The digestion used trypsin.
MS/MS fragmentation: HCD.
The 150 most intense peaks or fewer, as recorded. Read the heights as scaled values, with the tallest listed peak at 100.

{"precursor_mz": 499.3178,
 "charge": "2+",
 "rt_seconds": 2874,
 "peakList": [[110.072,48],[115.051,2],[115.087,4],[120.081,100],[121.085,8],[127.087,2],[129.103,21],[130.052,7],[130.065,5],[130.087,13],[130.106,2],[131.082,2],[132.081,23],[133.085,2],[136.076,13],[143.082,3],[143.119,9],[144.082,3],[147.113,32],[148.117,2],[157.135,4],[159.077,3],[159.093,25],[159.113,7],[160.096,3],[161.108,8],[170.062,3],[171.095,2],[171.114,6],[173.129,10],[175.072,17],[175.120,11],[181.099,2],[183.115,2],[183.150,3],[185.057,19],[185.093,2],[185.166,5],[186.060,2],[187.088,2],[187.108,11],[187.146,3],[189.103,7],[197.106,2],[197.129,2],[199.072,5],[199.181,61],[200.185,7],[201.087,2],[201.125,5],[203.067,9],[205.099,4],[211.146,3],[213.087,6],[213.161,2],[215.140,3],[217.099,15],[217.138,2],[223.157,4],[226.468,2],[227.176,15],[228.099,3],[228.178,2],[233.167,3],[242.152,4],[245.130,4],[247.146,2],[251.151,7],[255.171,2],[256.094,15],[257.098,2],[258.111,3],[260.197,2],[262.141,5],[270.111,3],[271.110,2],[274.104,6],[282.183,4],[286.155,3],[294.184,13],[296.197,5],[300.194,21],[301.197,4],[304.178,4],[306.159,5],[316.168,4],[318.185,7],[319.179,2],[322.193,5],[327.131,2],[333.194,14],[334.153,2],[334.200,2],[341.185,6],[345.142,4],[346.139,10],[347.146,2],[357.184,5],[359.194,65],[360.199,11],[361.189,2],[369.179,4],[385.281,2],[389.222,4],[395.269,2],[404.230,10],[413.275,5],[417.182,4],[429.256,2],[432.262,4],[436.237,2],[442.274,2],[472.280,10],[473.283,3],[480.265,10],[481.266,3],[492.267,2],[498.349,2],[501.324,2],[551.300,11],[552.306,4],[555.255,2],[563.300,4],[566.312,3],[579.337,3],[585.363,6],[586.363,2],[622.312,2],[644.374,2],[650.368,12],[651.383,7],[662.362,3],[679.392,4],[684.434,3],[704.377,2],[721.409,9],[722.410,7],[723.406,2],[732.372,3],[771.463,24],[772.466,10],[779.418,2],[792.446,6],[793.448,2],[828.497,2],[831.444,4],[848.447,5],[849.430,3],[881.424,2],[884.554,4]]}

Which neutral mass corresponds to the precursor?
Taking the proton mass 1.00728 off the m/z and then multiplying by 2 gives 996.621 Da.

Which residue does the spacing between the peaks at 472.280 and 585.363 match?
Gap 113.083: leucine or isoleucine (L/I), residue mass 113.084.

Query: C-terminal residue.
K, that is, lysine.

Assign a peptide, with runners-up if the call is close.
{"IISVLLPDK": "99%"}

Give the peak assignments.
y1-H2O = 129.103 | y1-NH3 = 130.087 | y1 = 147.113 | y1 isotope = 148.117 | a2 = 199.181 | a2 isotope = 200.185 | b2 = 227.176 | b2 isotope = 228.178 | y2 = 262.141 | int(ISV-H2O) = 282.183 | b3-H2O = 296.197 | int(ISV) = 300.194 | int(ISV) isotope = 301.197 | y3-H2O = 341.185 | y3 = 359.194 | y3 isotope = 360.199 | a4 = 385.281 | b4-H2O = 395.269 | b4 = 413.275 | y4 = 472.280 | y4 isotope = 473.283 | y5 = 585.363 | y5 isotope = 586.363 | y6 = 684.434 | y7 = 771.463 | y7 isotope = 772.466 | y8 = 884.554
Further peaks fit a co-eluting peptide: DSAAVFAWK [z=2] - b2 = 203.067 | b3 = 274.104 | y2 = 333.194 | b4 = 345.142 | y3 = 404.230 | y4 = 551.300 | y5 = 650.368 | y6 = 721.409 | y7 = 792.446